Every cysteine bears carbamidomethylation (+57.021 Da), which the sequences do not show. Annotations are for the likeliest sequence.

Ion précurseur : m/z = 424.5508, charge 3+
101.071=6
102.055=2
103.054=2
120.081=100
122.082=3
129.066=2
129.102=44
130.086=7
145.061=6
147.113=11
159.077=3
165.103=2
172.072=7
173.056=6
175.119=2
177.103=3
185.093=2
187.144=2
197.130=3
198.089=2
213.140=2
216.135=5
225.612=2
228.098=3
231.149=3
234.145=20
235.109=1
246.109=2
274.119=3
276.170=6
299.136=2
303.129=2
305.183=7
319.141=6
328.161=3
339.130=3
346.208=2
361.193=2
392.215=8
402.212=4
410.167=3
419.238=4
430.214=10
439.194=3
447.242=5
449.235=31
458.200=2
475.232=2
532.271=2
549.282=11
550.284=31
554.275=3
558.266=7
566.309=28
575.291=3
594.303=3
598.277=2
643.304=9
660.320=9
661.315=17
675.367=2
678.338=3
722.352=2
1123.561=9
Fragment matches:
y1 +K 147.11
y2 +S 234.15
y3 +A 305.18
y4 +S 392.22
y5 +G 449.24
y6 +T 550.28
y7 +Q 678.34
b2 +FK 276.17
b5 +NGF 594.30
y1-H2O 129.10
y1-NH3 130.09
y2-H2O 216.14
y6-H2O 532.27
y7-NH3 661.32
b9-H2O++ 475.23
a5 566.31
internal GS 145.06
internal TG 159.08
internal NG 172.07
internal TGS-H2O 228.10
internal TGS 246.11
internal GSAS 303.13
internal NGF 319.14
Q immonium 101.07
F immonium 120.08
Top candidate: FKNGFQTGSASK (0.99)
Modified residues: none | Theoretical neutral mass: 1270.6306 Da | Intensity explained: 72% | Cleavages seen: 8 of 11 | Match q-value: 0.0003 | From protein: Large ribosomal subunit protein eL37A (RPL37A, P49166) | Organism: Saccharomyces cerevisiae | Residues the ladder does not order: F1-K2, N3-F5

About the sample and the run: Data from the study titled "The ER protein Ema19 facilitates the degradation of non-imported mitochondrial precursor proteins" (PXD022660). Species in the dataset: Chlamydomonas reinhardtii and Saccharomyces cerevisiae. The sample: material: cell lysate; medium: full medium with 2% glucose; extract: GFP-Trap co-immunoprecipitation, on-bead tryptic digest. The enzyme used for digestion was trypsin. The experiment used Q Exactive HF as its mass spectrometer. Fragments with a clear isotope pattern were recalculated as singly charged ions.